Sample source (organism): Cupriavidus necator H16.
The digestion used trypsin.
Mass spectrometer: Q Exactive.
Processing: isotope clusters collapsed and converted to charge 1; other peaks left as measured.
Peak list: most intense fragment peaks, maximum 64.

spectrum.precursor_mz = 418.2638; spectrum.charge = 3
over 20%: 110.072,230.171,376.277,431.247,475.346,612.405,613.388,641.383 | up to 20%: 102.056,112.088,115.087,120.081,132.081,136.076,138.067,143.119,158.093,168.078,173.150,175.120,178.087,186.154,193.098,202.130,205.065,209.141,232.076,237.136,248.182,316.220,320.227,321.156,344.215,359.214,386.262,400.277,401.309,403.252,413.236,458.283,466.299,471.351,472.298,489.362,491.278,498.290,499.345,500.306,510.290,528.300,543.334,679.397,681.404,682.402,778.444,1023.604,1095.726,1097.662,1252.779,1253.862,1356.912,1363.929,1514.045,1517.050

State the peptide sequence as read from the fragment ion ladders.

A neutral mass of 1251.770 Da follows from the precursor at m/z 418.2638 with charge 3+.

Start at 19.018 (water plus a proton) and follow the y series from the C-terminus:
y1 376.277: +357.259 = K(+229.16)
y2 475.346: +99.069 = V
y3 612.405: +137.059 = H
MH+ - last y ion: 640.37 = residues left unassigned

b ladder from the N-terminus, baseline proton = 1.007:
b1 344.215: +343.208 = N with the terminal +229.16
b2 431.247: +87.032 = S
b3 528.300: +97.053 = P
b4 641.383: +113.083 = L/I
b5 778.444: +137.061 = H
Remainder from the last b ion to MH+ minus water: 456.32 = possibly K(+229.16) + V

We match the spectrum to (+229.16)-NSPLHVK(+229.16), calculated mass 1251.771 Da. These steps cannot tell L from I.

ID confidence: very high
Ions assigned:
immonium H 110.072
y1 376.277
y2 475.346
b2 431.247
b4 641.383
cleaved tag 230.171
y3 612.405
a4 613.388
b1 344.215
int(HV-CO) 209.141
a2 403.252
b5 778.444
b2-H2O 413.236
a3 500.306
parent 1252.779
b3 528.300
int(HV) 237.136
b3-H2O 510.290
a1 316.220